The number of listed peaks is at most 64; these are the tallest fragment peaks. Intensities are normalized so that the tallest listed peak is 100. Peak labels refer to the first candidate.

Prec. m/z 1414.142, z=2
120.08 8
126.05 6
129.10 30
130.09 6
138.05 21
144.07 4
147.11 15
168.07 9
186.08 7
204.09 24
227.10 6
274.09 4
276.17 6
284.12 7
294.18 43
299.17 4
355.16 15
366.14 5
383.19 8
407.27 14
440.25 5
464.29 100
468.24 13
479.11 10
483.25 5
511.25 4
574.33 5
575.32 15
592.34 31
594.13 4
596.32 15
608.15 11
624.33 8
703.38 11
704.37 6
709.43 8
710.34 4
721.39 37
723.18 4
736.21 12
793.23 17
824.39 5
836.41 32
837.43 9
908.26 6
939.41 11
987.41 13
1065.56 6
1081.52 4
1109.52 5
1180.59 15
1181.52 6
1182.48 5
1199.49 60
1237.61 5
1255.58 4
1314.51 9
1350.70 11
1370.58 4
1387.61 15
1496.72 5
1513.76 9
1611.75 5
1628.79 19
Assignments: 147.11 y1 +K; 294.18 y2 +F; 407.27 y3 +L; 464.29 y4 +G; 592.34 y5 +Q; 721.39 y6 +E; 836.41 y7 +D; 987.41 y8 +C[Trioxidation]; 1199.49 y10 +PD; 1314.51 y11 +D; 709.43 b7; 1065.56 b10 +QNN; 1180.59 b11 +D; 1237.61 b12 +G; 1350.70 b13 +L; 1513.76 b14 +Y; 1628.79 b15 +D; 129.10 y1-H2O; 130.09 y1-NH3; 276.17 y2-H2O; 575.32 y5-NH3; 703.38 y6-H2O; 227.10 internal-PE; 284.12 internal-PEG; 299.17 internal-QGL; 355.16 internal-PEGA; 468.24 internal-PEGAI; 479.11 internal-DPDC[Trioxidation]; 608.15 internal-PDC[Trioxidation]DE; 736.21 internal-PDC[Trioxidation]DEQ; 120.08 immonium F
Rank 1: IKPEGAIQNNDGLYDPDC[Trioxidation]DEQGLFK
Estimated probability: 0.90
Lower-ranked matches: none
Modified residues: trioxidation on C18
Formula: C120H183N31O46S
Monoisotopic mass: 2826.2654 Da
Intensity explained: 70%
Bond coverage: 15 of 24
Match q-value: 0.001
Protein: Epithelial cell adhesion molecule (Epcam, Q99JW5)
Position in protein: 82-106

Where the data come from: The sample originates from Mus musculus. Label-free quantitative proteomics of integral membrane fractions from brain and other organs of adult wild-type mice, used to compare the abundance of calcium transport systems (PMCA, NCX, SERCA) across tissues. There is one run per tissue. Conditions of this sample: genotype: wild type; material: intestine; extract: integral membrane fraction (carbonate-extracted); time: adult. Proteolysis: trypsin.